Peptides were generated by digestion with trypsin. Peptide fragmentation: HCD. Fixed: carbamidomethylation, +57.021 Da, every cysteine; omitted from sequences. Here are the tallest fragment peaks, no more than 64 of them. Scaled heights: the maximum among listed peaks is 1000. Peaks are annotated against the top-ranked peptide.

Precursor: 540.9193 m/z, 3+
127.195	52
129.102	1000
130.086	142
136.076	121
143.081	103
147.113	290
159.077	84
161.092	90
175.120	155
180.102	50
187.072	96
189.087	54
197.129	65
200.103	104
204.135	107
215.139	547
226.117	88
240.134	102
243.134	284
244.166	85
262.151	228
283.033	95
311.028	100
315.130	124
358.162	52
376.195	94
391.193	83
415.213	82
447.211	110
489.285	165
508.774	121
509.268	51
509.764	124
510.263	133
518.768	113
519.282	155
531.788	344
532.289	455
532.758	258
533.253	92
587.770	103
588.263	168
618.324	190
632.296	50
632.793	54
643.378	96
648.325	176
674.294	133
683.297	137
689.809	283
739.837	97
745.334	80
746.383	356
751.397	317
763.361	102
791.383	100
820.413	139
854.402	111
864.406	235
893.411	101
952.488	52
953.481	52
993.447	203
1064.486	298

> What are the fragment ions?
175.120,y1
262.151,y2
391.193,y3
519.282,y4
648.325,y5
763.361,y6
864.406,y7
993.447,y8
1064.486,y9
632.296,y11++
689.809,y12++
243.134,b2
358.162,b3
587.770,y10-H2O++
588.263,y10-NH3++
215.139,a2
315.130,internal-DAQ
632.793,y11++ 13C

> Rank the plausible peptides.
* LEDAQAETDEKESR - 99%

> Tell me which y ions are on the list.
y1, y2, y3, y4, y5, y6, y7, y8, y9, y11 and y12.

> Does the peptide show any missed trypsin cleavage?
Missed after K11; count 1.